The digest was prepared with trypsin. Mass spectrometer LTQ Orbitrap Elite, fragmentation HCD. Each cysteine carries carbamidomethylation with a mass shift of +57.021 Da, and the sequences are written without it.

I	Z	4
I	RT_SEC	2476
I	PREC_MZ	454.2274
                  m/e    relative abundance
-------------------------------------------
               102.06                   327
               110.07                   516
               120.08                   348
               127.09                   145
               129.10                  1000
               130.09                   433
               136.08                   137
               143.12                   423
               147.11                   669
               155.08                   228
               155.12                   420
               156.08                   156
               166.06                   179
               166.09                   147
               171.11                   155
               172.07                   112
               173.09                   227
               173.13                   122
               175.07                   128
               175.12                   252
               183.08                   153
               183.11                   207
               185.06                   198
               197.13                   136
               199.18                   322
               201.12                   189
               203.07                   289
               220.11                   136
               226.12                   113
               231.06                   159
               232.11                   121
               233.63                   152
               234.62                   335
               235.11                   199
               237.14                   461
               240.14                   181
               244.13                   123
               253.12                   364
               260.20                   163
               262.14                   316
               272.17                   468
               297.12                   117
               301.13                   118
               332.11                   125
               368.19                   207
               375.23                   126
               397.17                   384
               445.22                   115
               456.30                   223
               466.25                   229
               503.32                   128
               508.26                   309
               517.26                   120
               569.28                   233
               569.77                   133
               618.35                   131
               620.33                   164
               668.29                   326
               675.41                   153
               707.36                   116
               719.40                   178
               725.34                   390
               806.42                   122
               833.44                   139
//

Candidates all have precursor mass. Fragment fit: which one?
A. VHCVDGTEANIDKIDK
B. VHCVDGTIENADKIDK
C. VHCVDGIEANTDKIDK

C, namely VHCVDGIEANTDKIDK.

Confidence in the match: firm, 99%
Fragment matches: Imm-E = 102.06; Imm-H = 110.07; y(1)-H2O = 129.10; y(1)-NH3 = 130.09; y(1) = 147.11; b(2) = 237.14; y(2)-H2O = 244.13; y(2) = 262.14; y(3) = 375.23; b(3) = 397.17; y(4) = 503.32; y(9)-H2O++ = 508.26; y(9)++ = 517.26; y(5) = 618.35; b(6) = 668.29; y(6) = 719.40; y(7) = 833.44